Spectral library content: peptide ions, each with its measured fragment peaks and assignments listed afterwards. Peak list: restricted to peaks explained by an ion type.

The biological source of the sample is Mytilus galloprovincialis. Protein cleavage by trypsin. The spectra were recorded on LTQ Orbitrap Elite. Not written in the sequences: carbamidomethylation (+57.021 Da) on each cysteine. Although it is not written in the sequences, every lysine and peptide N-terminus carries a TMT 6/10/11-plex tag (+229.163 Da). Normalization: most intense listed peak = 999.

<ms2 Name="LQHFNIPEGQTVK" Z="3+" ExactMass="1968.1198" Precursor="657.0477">
<Mz>110.071 120.080 230.170 315.258 343.253 376.274 471.312 475.343 576.392 580.376 608.371 755.439 761.467 841.487 869.476 890.511 987.563</Mz>
<rel>593 704 999 167 601 489 851 316 240 290 866 149 319 225 453 277 822</rel>
<ion>"imm(H)" "imm(F)" "tag ion" "a1" "b1" "y1" "b2" "y2" "y3" "a3" "b3" "b4" "y5" "a5" "b5" "y6" "y7"</ion>
</ms2>
Estimated confidence: secure, 99%

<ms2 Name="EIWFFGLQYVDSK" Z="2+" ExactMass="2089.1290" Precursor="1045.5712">
<Mz>159.092 230.170 295.145 331.218 359.212 376.276 444.302 463.307 472.296 578.335 630.380 658.377 677.404 805.445 840.466 952.512 1009.532 1122.616 1138.620 1250.675 1285.695 1432.765 1618.837</Mz>
<rel>93 710 86 222 999 126 296 605 659 201 189 522 100 321 289 347 372 226 265 213 213 206 219</rel>
<ion>"imm(W)" "tag ion" "int. FF" "a1" "b1" "y1" "a2" "y2" "b2" "y3" "a3" "b3" "y4" "b4" "y5" "b5" "b6" "b7" "y8" "b8" "y9" "y10" "y11"</ion>
</ms2>
Estimated confidence: secure, 99%

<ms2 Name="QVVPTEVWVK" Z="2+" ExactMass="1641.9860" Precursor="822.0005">
<Mz>159.092 171.113 181.097 199.107 230.170 310.140 328.150 330.234 358.229 376.276 427.218 429.302 457.297 475.345 528.370 556.366 613.297 644.393 661.423 712.364 754.461 760.493 855.512 883.508 889.536 982.576 990.577 1069.620 1087.636 1140.655 1168.654 1186.699</Mz>
<rel>87 32 31 39 796 65 148 228 888 459 214 278 999 223 162 717 94 24 406 60 42 158 43 333 92 250 63 74 886 30 57 171</rel>
<ion>"imm(W)" "int. PT-CO" "int. PT-H2O" "int. PT" "tag ion" "int. PTE-H2O" "int. PTE" "a1" "b1" "y1" "int. VPTE" "a2" "b2" "y2" "a3" "b3" "int. PTEVW" "y3-NH3" "y3" "int. PTEVWV" "b5" "y4" "a6" "b6" "y5" "b7" "y6" "y7-H2O" "y7" "a8" "b8" "y8"</ion>
</ms2>
Estimated confidence: secure, 99%

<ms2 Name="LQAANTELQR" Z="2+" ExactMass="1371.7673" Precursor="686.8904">
<Mz>175.119 230.169 315.258 343.252 416.260 471.310 514.351 542.348 545.306 613.383 646.349 727.426 828.468 831.424 902.457 929.519 957.518 1030.522</Mz>
<rel>318 993 297 294 210 281 168 181 114 410 165 444 198 281 268 139 558 999</rel>
<ion>"y1" "tag ion" "a1" "b1" "y3" "b2" "a3" "b3" "y4" "b4" "y5" "b5" "b6" "y7" "y8" "a7" "b7" "y9"</ion>
</ms2>
Estimated confidence: secure, 99%